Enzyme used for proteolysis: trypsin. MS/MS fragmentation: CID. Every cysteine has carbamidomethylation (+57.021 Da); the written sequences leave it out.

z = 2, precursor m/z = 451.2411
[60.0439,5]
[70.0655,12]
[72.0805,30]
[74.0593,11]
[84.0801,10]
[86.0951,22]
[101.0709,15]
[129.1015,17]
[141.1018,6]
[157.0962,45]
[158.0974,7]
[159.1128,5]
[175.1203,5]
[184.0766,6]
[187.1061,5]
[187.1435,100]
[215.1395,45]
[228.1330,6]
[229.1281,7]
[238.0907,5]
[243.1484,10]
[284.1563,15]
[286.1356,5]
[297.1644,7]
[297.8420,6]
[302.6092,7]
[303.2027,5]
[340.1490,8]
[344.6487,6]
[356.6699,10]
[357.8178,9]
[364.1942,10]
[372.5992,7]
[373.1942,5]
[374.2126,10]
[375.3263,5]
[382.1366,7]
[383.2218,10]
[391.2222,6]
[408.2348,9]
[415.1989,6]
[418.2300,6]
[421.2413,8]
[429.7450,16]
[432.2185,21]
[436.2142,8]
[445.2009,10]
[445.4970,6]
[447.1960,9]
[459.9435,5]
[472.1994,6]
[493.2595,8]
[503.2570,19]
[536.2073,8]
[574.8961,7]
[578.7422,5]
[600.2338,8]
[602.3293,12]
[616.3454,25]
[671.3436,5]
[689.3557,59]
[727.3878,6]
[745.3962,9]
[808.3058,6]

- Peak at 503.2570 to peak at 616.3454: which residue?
  The match is leucine or isoleucine (L/I): gap 113.0884, residue mass 113.0841.

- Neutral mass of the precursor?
  The neutral mass is 900.468 Da, from (m/z − 1.00728) × 2.

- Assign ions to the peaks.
  * 175.1203 = y1
* 503.2570 = y4
* 616.3454 = y5
* 745.3962 = y6
* 373.1942 = y6 2+
* 157.0962 = b1
* 286.1356 = b2
* 727.3878 = y6-H2O
* 364.1942 = y6-H2O 2+
* 129.1015 = a1
* 72.0805 = Imm-V
* 86.0951 = Imm-L/I
* 158.0974 = b1 M+1

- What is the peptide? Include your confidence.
  1) [Carbamyl]-LELNDVR: fairly confident